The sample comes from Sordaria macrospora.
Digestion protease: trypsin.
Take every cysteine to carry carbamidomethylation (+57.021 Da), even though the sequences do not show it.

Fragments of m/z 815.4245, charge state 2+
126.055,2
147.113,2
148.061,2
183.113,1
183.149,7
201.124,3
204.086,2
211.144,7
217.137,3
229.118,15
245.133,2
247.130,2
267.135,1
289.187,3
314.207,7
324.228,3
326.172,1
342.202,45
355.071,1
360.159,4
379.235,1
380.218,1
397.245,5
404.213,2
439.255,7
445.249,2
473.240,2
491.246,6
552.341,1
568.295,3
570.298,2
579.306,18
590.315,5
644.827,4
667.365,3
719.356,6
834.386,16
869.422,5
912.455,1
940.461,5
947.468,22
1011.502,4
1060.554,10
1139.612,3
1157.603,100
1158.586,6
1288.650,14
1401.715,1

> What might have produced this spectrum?
LDIMPLLDEVSDAAK, 99%

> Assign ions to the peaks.
ion	m/z
y11+	1157.603
b3+	342.202
y9+	947.468
y11++	579.306
y8+	834.386
b2+	229.118
y12+	1288.650
y10+	1060.554
int(PL)	211.144
int(PL-CO)	183.149
int(PLLD)	439.255
a3+	314.207
y7+	719.356
y5+	491.246
y6+	590.315
int(DIM)	360.159
y12++	644.827
int(PLLDEV)	667.365
int(PLLDE)	568.295
a2+	201.124
int(PLL)	324.228
int(IM-CO)	217.137
b10+	1139.612
y3+	289.187
b4+	473.240
y1+	147.113
a4+	445.249
b5+	570.298
y4+	404.213
int(IM)	245.133

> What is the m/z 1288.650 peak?
For m/z 1288.650, the assignment is y12+: the last 12 residues (MPLLDEVSDAAK), charge 1+.

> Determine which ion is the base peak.
The ion at m/z 1157.603 is y11+, corresponding to the last 11 residues (PLLDEVSDAAK), charge 1+.

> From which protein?
Pentafunctional AROM polypeptide (SMACR_02366, A0A8S8ZL03), residues 1341 to 1355.